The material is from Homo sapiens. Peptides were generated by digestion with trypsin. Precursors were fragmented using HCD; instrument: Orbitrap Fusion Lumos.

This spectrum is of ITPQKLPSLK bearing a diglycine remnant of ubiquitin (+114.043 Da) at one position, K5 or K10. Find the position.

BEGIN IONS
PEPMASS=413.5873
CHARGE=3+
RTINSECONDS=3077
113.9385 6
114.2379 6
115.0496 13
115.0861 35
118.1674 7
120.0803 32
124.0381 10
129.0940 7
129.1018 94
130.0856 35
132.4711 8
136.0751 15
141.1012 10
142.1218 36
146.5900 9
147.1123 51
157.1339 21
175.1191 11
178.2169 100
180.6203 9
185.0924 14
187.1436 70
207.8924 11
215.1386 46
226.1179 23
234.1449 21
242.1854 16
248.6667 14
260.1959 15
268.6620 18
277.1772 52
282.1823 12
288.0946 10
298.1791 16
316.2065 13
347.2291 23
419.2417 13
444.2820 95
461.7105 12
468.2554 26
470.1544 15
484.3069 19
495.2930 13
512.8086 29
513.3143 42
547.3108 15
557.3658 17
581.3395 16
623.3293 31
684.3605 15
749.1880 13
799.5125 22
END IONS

The site turns out to be K5: ITPQK(+114.04)LPSLK. What is seen for y1 at 147.1123, y3 at 347.2291 and y4 at 444.2820 fits K5 and does not fit K10.

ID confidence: 99%
Ions assigned: y1-H2O (129.1018), y1-NH3 (130.0856), y1 (147.1123), a2 (187.1436), b2 (215.1386), y2-H2O (242.1854), y2 (260.1959), y3 (347.2291), y4 (444.2820), int. PQK(+114.04) (468.2554), y8++ (512.8086), y5 (557.3658), int. PQK(+114.04)L (581.3395), y6 (799.5125)